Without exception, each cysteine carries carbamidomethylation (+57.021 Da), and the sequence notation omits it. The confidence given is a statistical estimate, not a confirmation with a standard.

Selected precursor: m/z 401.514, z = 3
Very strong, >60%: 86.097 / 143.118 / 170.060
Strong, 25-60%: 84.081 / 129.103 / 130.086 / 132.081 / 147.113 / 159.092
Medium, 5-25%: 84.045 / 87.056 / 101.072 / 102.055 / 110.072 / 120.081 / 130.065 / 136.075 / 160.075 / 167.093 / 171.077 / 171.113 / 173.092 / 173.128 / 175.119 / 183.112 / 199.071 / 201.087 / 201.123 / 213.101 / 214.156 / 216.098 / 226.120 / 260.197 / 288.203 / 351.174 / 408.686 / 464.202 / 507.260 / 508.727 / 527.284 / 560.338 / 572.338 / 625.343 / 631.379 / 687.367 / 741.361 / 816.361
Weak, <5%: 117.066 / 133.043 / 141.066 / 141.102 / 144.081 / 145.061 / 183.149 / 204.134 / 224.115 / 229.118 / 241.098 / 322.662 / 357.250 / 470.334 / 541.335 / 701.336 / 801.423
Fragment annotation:
imm. E-H2O 84.045
imm. K-NH3 84.081
imm. L/I 86.097
imm. E 102.055
imm. H 110.072
y1-H2O 129.103
y1-NH3 130.086
imm. C(cam) 133.043
y1 147.113
imm. W 159.092
y2 260.197
y5^2 322.662
y6^2 351.174
y7^2 408.686
y8-H2O^2 464.202
y4 507.260
y9^2 508.727
y6 701.336
y7 816.361
Plausible peptides:
1. WAEDGHCSIK, probability 0.99
Monoisotopic mass: 1201.5186 Da
Matched intensity: 47%
From protein: ERO1-like protein beta (Ero1b, Q8R2E9)
Residues: 84-93
Peptide ends: one end was not made by the enzyme

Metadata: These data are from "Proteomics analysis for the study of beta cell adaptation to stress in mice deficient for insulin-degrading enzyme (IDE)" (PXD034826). Taxonomy: Mus musculus. Conditions of this sample: strain: NOD; material: pancreatic islets. Proteolytic enzyme: trypsin. The measurements were made on timsTOF. Charge deconvolution was applied to those fragments whose charge was readable.